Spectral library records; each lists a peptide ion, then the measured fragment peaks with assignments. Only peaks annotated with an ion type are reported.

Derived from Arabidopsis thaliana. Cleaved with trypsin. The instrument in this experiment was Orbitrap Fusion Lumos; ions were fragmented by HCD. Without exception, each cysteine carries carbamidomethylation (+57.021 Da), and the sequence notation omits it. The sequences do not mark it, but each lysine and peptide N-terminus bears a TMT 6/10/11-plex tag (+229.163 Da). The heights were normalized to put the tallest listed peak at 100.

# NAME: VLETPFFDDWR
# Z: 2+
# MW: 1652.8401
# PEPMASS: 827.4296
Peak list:
112.087; 1% [immonium R-NH3]
120.081; 3% [immonium F]
158.092; 3% [y1-NH3]
159.092; 8% [immonium W]
175.119; 13% [y1]
199.108; 1% [internal-TP]
217.133; 2% [internal-PF-CO]
230.170; 25% [tag ion]
245.129; 3% [internal-PF]
274.119; 2% [internal-DW-CO]
301.244; 15% [a1]
302.115; 1% [internal-DW]
329.239; 25% [b1]
344.172; 7% [y2-NH3]
361.199; 100% [y2]
378.131; 1% [internal-FDD]
414.329; 3% [a2]
442.323; 11% [b2]
476.226; 13% [y3]
507.224; 3% [internal-PFFD]
543.371; 4% [a3]
571.366; 26% [b3]
574.224; 1% [y4-NH3]
591.252; 2% [y4]
622.251; 5% [internal-PFFDD]
644.418; 4% [a4]
654.402; 3% [b4-H2O]
672.413; 23% [b4]
738.321; 2% [y5]
818.425; 4% [p-H2O++]
888.540; 3% [a6]
916.534; 8% [b6]
965.418; 2% [y7-NH3]
982.441; 12% [y7]
1063.602; 3% [b7]
1083.489; 10% [y8]
1178.626; 7% [b8]
1194.522; 1% [y9-H2O]
1212.530; 6% [y9]
1275.642; 2% [b9-H2O]
1293.655; 22% [b9]
1325.613; 15% [y10]
ID confidence: near certain

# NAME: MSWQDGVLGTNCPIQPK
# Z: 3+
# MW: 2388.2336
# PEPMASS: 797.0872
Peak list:
159.092; 6% [immonium W]
230.170; 32% [tag ion]
339.203; 11% [internal-PIQ]
371.176; 6% [internal-CPI]
376.277; 28% [y1]
448.245; 8% [b2]
473.330; 100% [y2]
583.378; 8% [y3-H2O]
584.364; 10% [y3-NH3]
601.391; 11% [y3]
634.324; 9% [b3]
762.381; 9% [b4]
811.526; 34% [y5]
877.409; 15% [b5]
934.432; 31% [b6]
1005.505; 15% [a7]
1033.502; 38% [b7]
1034.505; 40% [b7 isotope]
1146.582; 20% [b8]
1203.602; 6% [b9]
ID confidence: near certain

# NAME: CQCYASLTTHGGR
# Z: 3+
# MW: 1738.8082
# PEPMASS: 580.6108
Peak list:
110.071; 13% [immonium H]
133.043; 17% [immonium C(cam)]
136.076; 91% [immonium Y]
175.119; 49% [y1]
213.614; 21% [y4++]
230.171; 49% [tag ion]
289.162; 40% [y3]
314.662; 11% [y6++]
390.202; 16% [b1]
426.222; 38% [y4]
518.261; 53% [b2]
527.271; 44% [y5]
628.318; 87% [y6]
650.297; 23% [a3]
678.292; 100% [b3]
741.403; 39% [y7]
813.361; 13% [a4]
828.434; 83% [y8]
841.355; 48% [b4]
899.473; 42% [y9]
912.394; 34% [b5]
981.416; 23% [b6-H2O]
999.426; 39% [b6]
ID confidence: near certain

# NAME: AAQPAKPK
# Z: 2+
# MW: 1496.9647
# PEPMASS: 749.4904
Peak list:
230.170; 94% [tag ion]
273.213; 19% [a1]
301.208; 37% [b1]
344.250; 13% [a2]
372.245; 48% [b2]
376.277; 12% [y1]
455.318; 5% [y2-H2O]
472.310; 24% [a3]
473.329; 94% [y2]
499.842; 32% [y5++]
500.304; 84% [b3]
513.330; 21% [b6++]
526.356; 23% [internal-PAK]
555.361; 6% [y6-NH3++]
597.357; 3% [b4]
599.392; 10% [y7++]
640.399; 5% [a5]
668.394; 11% [b5]
740.979; 12% [p-NH3++]
830.587; 14% [y3]
901.625; 9% [y4]
997.662; 18% [a6]
998.677; 100% [y5]
1025.652; 38% [b6]
1109.714; 11% [y6-NH3]
1126.734; 7% [y6]
1197.772; 14% [y7]
ID confidence: near certain

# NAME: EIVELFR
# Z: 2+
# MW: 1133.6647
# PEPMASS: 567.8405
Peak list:
120.081; 73% [immonium F]
158.093; 11% [y1-NH3]
175.119; 59% [y1]
230.171; 63% [tag ion]
305.162; 23% [y2-NH3]
331.219; 11% [a1]
359.214; 39% [b1]
435.272; 29% [y3]
472.298; 34% [b2]
571.367; 27% [b3]
700.409; 100% [b4]
776.465; 31% [y6]
813.493; 58% [b5]
ID confidence: very likely
Could also be: ELVELFR [long shot]

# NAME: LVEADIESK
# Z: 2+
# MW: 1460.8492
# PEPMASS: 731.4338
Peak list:
230.171; 100% [tag ion]
315.260; 20% [a1]
343.255; 49% [b1]
359.248; 3% [y1-NH3]
376.277; 85% [y1]
414.329; 9% [a2]
442.324; 34% [b2]
463.309; 28% [y2]
543.371; 5% [a3]
571.366; 35% [b3]
592.351; 24% [y3]
642.404; 12% [b4]
705.436; 49% [y4]
722.429; 15% [p-H2O++]
757.430; 61% [b5]
803.437; 3% [y5-NH3]
820.462; 23% [y5]
870.513; 17% [b6]
891.498; 27% [y6]
999.556; 24% [b7]
1002.529; 3% [y7-H2O]
1020.541; 36% [y7]
1086.589; 10% [b8]
1119.610; 42% [y8]
ID confidence: near certain